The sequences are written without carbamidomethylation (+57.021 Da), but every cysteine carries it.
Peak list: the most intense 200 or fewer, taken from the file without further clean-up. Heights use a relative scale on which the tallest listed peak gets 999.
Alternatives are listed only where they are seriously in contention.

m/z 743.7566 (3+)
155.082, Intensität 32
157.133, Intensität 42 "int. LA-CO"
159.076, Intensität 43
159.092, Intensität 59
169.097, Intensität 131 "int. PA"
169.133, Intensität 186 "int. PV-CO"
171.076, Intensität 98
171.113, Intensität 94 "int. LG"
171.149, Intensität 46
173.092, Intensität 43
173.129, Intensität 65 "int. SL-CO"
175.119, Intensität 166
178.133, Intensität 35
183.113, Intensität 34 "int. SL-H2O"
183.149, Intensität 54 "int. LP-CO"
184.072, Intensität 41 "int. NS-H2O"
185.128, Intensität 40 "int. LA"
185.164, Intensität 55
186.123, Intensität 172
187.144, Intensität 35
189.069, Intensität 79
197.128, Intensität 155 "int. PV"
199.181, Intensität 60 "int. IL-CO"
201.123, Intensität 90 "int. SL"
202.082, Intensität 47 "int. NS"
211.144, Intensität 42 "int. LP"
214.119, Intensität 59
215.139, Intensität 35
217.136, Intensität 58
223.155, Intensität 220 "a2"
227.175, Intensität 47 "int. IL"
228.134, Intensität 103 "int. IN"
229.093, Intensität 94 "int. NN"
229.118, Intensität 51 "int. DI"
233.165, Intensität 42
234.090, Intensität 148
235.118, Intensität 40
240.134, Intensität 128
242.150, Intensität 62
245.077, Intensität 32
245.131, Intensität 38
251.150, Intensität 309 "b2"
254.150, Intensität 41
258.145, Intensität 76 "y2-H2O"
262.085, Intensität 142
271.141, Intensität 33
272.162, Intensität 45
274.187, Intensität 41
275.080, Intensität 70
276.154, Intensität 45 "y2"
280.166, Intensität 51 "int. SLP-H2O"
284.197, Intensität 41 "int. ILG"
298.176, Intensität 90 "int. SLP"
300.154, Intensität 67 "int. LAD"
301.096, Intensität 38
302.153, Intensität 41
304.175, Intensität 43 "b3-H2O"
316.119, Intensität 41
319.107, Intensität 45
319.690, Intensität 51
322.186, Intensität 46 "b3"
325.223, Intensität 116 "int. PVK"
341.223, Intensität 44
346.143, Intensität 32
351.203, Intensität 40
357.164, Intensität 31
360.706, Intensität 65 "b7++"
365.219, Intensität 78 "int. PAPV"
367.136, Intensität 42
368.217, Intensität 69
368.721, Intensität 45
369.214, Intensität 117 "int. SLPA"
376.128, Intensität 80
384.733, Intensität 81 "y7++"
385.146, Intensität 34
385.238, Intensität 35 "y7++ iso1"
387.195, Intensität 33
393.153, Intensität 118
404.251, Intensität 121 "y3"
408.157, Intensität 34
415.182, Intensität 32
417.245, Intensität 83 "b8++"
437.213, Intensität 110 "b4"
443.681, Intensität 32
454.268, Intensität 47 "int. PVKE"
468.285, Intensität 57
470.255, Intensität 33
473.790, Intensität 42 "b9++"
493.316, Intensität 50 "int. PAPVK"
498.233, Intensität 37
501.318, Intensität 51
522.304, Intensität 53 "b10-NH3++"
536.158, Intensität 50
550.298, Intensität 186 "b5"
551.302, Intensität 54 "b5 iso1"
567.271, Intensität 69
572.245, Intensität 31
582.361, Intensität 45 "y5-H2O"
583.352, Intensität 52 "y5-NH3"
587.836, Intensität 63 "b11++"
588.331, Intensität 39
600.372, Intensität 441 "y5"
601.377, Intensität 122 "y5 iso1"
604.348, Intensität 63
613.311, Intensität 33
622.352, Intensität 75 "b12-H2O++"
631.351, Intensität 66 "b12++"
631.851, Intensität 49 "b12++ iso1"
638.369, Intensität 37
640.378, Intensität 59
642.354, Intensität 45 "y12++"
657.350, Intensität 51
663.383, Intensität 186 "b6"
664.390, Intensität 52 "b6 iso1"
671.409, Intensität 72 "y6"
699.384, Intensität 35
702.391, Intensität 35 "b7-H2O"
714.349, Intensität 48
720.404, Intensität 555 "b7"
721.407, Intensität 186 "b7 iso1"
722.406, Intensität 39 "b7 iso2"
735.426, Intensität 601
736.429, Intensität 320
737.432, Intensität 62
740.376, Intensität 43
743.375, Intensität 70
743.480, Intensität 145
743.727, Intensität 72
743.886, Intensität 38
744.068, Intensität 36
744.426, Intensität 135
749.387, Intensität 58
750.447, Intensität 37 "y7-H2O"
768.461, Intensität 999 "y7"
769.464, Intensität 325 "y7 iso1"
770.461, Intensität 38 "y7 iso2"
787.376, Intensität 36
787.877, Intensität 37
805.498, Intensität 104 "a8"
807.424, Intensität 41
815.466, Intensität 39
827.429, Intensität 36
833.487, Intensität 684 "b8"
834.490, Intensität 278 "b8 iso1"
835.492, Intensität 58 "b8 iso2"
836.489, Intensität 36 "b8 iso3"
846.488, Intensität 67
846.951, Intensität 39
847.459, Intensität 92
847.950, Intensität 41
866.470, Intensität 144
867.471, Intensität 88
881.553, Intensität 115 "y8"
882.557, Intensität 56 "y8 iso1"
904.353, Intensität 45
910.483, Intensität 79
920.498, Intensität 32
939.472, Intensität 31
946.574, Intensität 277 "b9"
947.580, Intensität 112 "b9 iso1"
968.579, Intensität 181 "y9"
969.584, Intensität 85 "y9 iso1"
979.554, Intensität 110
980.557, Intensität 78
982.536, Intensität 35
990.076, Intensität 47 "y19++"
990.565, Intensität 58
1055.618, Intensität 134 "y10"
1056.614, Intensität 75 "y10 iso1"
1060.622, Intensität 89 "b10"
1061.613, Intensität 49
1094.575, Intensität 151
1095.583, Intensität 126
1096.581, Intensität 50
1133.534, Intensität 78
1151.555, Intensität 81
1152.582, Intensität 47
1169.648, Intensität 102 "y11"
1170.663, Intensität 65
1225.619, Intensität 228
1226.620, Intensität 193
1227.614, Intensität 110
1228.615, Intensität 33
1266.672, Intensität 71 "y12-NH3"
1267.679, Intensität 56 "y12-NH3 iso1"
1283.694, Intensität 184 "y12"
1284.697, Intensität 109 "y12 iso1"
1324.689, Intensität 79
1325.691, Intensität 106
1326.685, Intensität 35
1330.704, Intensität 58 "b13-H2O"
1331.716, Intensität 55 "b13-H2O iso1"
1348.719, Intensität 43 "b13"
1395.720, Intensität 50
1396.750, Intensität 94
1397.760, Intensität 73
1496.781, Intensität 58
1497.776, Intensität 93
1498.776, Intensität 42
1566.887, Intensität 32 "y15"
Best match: HLADILGLINNSSLPAPVKEK
Posterior probability: 99%
Modifications: none
Chemical formula: C100H169N27O30
Theoretical neutral mass: 2228.2529 Da
Error: -2.2 ppm
Backbone bonds with an ion: 17 of 20
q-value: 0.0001
Species: Moorella thermoacetica
Neutral mass: 2228.248 Da
Order taken from the database: H1-L2, P17-V18, E20-K21
Probable second peptide in the scan: CTGGCPVTAVMDLMPHQVVR, charge 3, m/z 743.35; its peaks: y1 175.119, b2 262.085, y2 274.187, b3 319.107, b4 376.128, y4 501.318, b5 536.158, y6 735.426, y7 866.470, y8 979.554, y9 1094.575, y10 1225.619, y11 1324.689, y12 1395.720, y13 1496.781

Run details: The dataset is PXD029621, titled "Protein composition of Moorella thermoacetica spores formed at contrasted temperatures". The sample was taken from Moorella thermoacetica ATCC 39073. Conditions of this sample: strain: ATCC 39073; material: spores; treatment: sporulation at 55 °C; medium: meat liver agar; extract: total spore protein extract. The enzyme used for digestion was trypsin. Acquisition: HCD on Exactive Plus.